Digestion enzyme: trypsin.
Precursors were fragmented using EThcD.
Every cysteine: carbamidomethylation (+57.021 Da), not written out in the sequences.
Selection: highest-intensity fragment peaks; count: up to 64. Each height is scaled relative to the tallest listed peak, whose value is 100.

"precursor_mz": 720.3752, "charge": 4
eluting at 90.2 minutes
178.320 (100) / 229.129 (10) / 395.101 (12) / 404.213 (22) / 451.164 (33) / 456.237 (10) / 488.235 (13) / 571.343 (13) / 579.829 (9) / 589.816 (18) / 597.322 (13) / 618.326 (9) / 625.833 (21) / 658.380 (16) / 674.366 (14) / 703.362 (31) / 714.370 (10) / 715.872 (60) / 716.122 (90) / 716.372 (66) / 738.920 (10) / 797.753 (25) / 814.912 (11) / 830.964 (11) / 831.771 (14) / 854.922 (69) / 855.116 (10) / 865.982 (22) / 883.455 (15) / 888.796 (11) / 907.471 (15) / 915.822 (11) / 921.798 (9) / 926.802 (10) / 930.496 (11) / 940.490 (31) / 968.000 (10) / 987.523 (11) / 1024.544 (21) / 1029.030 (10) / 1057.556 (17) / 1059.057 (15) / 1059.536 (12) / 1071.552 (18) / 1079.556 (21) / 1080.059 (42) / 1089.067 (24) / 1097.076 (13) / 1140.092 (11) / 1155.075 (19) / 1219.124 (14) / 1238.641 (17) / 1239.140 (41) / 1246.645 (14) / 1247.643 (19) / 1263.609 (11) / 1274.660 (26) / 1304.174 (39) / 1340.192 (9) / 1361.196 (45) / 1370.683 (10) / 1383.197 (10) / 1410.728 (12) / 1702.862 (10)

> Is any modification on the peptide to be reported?
No, none.

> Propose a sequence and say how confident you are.
VDTATPTELNCTVIIGGPLSDHKGINR, 99%

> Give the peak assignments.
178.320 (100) unknown / 229.129 (10) unknown / 395.101 (12) unknown / 404.213 (22) c4 / 451.164 (33) unknown / 456.237 (10) unknown / 488.235 (13) b5 / 571.343 (13) z5 / 579.829 (9) unknown / 589.816 (18) unknown / 597.322 (13) y11++ / 618.326 (9) unknown / 625.833 (21) y12++ / 658.380 (16) unknown / 674.366 (14) z13++ / 703.362 (31) c7 / 714.370 (10) unknown / 715.872 (60) precursor-H2O++++ / 716.122 (90) precursor-NH3++++ / 716.372 (66) precursor-NH3++++ 13C / 738.920 (10) y14++ / 797.753 (25) y22+++ / 814.912 (11) unknown / 830.964 (11) z16++ / 831.771 (14) unknown / 854.922 (69) unknown / 855.116 (10) y24+++ / 865.982 (22) unknown / 883.455 (15) z25+++ / 888.796 (11) y25+++ / 907.471 (15) unknown / 915.822 (11) unknown / 921.798 (9) z26+++ / 926.802 (10) unknown / 930.496 (11) unknown / 940.490 (31) unknown / 968.000 (10) z18++ / 987.523 (11) unknown / 1024.544 (21) z19++ / 1029.030 (10) unknown / 1057.556 (17) unknown / 1059.057 (15) unknown / 1059.536 (12) c10 / 1071.552 (18) unknown / 1079.556 (21) unknown / 1080.059 (42) unknown / 1089.067 (24) z20++ / 1097.076 (13) y20++ / 1140.092 (11) unknown / 1155.075 (19) c22++ / 1219.124 (14) c23++ / 1238.641 (17) z23++ / 1239.140 (41) z23++ 13C / 1246.645 (14) y23++ / 1247.643 (19) c24++ / 1263.609 (11) unknown / 1274.660 (26) unknown / 1304.174 (39) c25++ / 1340.192 (9) unknown / 1361.196 (45) c26++ / 1370.683 (10) unknown / 1383.197 (10) unknown / 1410.728 (12) unknown / 1702.862 (10) c16

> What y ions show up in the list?
y11, y12, y14, y20, y22, y23, y24 and y25.